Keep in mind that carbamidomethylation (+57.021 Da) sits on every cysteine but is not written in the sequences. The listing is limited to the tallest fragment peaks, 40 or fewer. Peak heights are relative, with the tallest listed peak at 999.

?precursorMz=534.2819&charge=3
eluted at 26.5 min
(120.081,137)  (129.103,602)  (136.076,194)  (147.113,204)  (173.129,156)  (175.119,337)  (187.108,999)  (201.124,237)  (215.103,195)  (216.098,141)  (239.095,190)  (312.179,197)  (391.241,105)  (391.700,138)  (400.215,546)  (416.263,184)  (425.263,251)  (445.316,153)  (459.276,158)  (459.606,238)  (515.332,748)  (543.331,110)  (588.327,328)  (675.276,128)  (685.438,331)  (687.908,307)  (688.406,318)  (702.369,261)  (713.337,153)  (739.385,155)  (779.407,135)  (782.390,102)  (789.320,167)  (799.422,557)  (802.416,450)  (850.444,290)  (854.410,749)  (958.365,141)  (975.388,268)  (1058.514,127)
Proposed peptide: KVLAMSGDPNYLHR
Match confidence: 0.99
PTMs: none
Chemical formula: C70H113N21O20S
Precursor error: +2.9 ppm
Cleavages seen: 7 of 13
Protein match: Serine/threonine-protein phosphatase 2A 65 kDa regulatory subunit A alpha isoform (PPP2R1A, P30153)
Organism: Homo sapiens
Stretches of unproven order: K1-M5, S6-D8
Marked peaks:
- y1, 175.119
- y2, 312.179
- y3, 425.263
- y4, 588.327
- y5, 702.369
- y6, 799.422
- y6^2+, 400.215
- y9, 1058.514
- b5, 543.331
- b8, 802.416
- y6-NH3, 782.390
- y6-NH3^2+, 391.700
- imm Y, 136.076

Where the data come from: Source organism: Homo sapiens. Spectra were acquired by HCD fragmentation.